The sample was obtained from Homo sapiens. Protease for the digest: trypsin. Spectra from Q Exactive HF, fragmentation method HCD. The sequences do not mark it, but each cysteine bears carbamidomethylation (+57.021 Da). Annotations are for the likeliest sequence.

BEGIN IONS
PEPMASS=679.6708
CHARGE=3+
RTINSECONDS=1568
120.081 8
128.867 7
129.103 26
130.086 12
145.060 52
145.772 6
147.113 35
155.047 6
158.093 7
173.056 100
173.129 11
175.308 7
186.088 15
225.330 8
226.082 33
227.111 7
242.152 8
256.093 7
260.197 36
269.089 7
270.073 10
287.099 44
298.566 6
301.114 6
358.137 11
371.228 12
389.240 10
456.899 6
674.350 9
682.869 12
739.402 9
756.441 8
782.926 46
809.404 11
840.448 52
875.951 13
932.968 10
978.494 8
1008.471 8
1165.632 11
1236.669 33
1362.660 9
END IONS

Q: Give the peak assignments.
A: [(147.113, "y1 +K"), (260.197, "y2 +L"), (389.240, "y3 +E"), (1165.632, "y10"), (1236.669, "y11 +A"), (682.869, "y12 2+ +Q"), (739.402, "y13 2+ +L"), (782.926, "y14 2+ +S"), (840.448, "y15 2+ +D"), (875.951, "y16 2+ +A"), (173.056, "b1 +[Carbamyl]-E"), (287.099, "b2 +N"), (358.137, "b3 +A"), (129.103, "y1-H2O"), (130.086, "y1-NH3"), (371.228, "y3-H2O"), (674.350, "y12-NH3 2+"), (269.089, "b2-H2O"), (270.073, "b2-NH3"), (145.060, "a1"), (158.093, "internal NA-CO"), (186.088, "internal NA"), (242.152, "internal LQ"), (301.114, "internal NAD")]

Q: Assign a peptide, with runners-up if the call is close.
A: {"[Carbamyl]-ENADSLQASLRPHADELK": "probable, 90%"}

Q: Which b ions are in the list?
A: b1, b2 and b3.

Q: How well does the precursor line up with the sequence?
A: Theoretical m/z 679.6714; mass error -0.8 ppm.

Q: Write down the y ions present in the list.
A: y1, y2, y3, y10, y11, y12, y13, y14, y15 and y16.